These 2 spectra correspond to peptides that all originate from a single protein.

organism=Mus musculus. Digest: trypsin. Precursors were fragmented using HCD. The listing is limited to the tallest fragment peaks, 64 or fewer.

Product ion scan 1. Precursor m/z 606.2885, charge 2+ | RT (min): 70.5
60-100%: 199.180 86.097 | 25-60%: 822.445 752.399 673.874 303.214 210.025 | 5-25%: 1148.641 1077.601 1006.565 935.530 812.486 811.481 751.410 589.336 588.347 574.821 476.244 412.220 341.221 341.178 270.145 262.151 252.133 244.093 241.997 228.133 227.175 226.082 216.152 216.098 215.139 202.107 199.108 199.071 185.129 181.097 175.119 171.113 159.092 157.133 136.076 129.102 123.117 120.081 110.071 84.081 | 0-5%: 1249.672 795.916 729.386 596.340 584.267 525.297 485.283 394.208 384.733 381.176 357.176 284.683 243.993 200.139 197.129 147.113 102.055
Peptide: GDTWYLVDSR
Confidence: near certain
Marked peaks: 86.097 -> L/I immonium | 136.076 -> Y immonium | 159.092 -> W immonium | 175.119 -> y1 | 262.151 -> y2 | 476.244 -> y4 | 589.336 -> y5 | 752.399 -> y6

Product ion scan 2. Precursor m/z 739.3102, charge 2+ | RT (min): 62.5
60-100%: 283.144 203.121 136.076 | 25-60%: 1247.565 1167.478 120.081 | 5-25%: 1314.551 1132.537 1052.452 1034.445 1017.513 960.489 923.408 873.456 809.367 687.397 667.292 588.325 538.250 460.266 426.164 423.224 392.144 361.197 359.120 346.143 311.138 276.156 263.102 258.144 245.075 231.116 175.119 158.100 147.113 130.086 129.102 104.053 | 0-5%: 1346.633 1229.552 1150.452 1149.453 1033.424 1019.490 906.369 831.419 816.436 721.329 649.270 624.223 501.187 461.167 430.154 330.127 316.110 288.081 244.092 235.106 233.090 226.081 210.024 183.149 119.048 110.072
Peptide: YFDENAAEDFEK
Confidence: near certain
Marked peaks: 120.081 -> F immonium | 129.102 -> y1-H2O | 130.086 -> y1-NH3 | 136.076 -> Y immonium | 147.113 -> y1 | 226.081 -> int EN-H2O | 235.106 -> int FD-CO | 244.092 -> int EN | 245.075 -> int DE | 258.144 -> y2-H2O | 263.102 -> int FD | 276.156 -> y2 | 283.144 -> a2 | 311.138 -> b2 | 359.120 -> int DEN | 392.144 -> int FDE | 423.224 -> y3 | 426.164 -> b3 | 430.154 -> int DENA | 538.250 -> y4 | 667.292 -> y5 | 809.367 -> y7 | 923.408 -> y8 | 1034.445 -> y9-H2O | 1052.452 -> y9 | 1150.452 -> y10-NH3 | 1167.478 -> y10 | 1314.551 -> y11
Another precursor seems to contribute: MVDDGSGEVQVWR/2 at m/z 739.34, with 175.119 -> y1 | 231.116 -> b2 | 346.143 -> b3 | 361.197 -> y2 | 460.266 -> y3 | 461.167 -> b4 | 588.325 -> y4 | 687.397 -> y5 | 816.436 -> y6 | 873.456 -> y7 | 960.489 -> y8 | 1017.513 -> y9 | 1132.537 -> y10 | 1247.565 -> y11 | 1346.633 -> y12

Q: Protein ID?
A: Ubiquitin carboxyl-terminal hydrolase 15 (Usp15, Q8R5H1).

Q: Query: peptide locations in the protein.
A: GDTWYLVDSR (27-36), YFDENAAEDFEK (761-772).

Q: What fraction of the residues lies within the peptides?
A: Of the 981 residues in the protein, the peptides cover 22, or 2%.